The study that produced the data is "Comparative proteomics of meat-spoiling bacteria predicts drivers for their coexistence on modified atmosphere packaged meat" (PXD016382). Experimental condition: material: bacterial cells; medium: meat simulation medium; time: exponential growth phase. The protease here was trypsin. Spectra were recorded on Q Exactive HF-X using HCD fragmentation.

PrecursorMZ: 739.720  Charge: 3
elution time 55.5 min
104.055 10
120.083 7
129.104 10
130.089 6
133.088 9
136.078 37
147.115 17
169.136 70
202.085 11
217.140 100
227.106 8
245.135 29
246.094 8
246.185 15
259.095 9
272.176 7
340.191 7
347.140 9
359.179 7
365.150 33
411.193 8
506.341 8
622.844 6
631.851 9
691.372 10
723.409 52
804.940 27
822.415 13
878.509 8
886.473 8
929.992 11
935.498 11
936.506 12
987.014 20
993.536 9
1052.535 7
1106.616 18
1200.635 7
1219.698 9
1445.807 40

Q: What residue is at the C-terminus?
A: Lysine, K.

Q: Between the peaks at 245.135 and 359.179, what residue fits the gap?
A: The difference is 114.044, which corresponds to asparagine (N), residue mass 114.043.

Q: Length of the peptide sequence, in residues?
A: Length: 18 residues.

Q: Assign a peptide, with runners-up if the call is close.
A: IMNSYYPEILDKEDFIVK
Probability: 0.99

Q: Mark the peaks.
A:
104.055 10 imm. M
120.083 7 imm. F
129.104 10 y1-18
130.089 6 y1-17
133.088 9 ?
136.078 37 imm. Y
147.115 17 y1
169.136 70 ?
202.085 11 int. NS
217.140 100 a2
227.106 8 int. PE
245.135 29 b2
246.094 8 int. MN
246.185 15 y2
259.095 9 ?
272.176 7 ?
340.191 7 int. PEI
347.140 9 int. NSY-18
359.179 7 b3
365.150 33 int. NSY
411.193 8 ?
506.341 8 y4
622.844 6 ?
631.851 9 ?
691.372 10 ?
723.409 52 y12^2+
804.940 27 y13^2+
822.415 13 ?
878.509 8 y7
886.473 8 y14^2+
929.992 11 y15^2+
935.498 11 ?
936.506 12 ?
987.014 20 y16^2+
993.536 9 y8
1052.535 7 y17^2+
1106.616 18 y9
1200.635 7 ?
1219.698 9 ?
1445.807 40 y12